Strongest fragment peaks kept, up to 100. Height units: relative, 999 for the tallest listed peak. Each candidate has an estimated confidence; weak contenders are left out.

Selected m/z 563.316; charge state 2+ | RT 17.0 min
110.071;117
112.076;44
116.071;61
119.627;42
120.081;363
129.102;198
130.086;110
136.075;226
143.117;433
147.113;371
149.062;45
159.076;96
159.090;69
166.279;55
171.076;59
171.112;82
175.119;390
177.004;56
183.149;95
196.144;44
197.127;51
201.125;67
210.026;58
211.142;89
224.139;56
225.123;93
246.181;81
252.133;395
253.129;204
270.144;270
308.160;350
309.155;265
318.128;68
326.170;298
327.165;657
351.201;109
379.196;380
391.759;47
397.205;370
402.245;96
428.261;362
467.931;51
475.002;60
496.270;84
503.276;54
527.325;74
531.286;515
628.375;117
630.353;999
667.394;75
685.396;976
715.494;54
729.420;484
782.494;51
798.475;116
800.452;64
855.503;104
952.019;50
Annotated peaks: 175.119 y1 +R; 402.245 y3 +QV; 531.286 y4 +E; 630.353 y5 +V; 729.420 y6 +V; 800.452 y7 +A; 225.123 b2 +[-17.0265]-QL; 326.170 b3 +T; 397.205 b4 +A; 496.270 b5 +V; 308.160 b3-H2O; 379.196 b4-H2O; 197.127 a2
ID: [-17.0265]-QLTAVVEQVR
Posterior probability: 0.99
Mods: cyclisation to pyroglutamate on the N-terminus | Elemental formula: C49H84N14O16 | Intensity explained: 37% | Bond coverage: 7 of 9 | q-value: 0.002 | Measured neutral mass: 1124.617 Da | Stretches of unproven order: Q1-L2, Q8-V9

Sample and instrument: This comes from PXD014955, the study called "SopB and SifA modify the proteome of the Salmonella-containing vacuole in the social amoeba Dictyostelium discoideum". Organisms in this study: Dictyostelium discoideum and Salmonella enterica subsp. enterica serovar Typhimurium str. 14028S. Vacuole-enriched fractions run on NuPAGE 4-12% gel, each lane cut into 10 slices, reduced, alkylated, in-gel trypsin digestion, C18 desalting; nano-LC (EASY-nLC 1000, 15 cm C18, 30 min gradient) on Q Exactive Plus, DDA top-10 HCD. The enzyme used for digestion was trypsin. MS2 fragmentation method: HCD.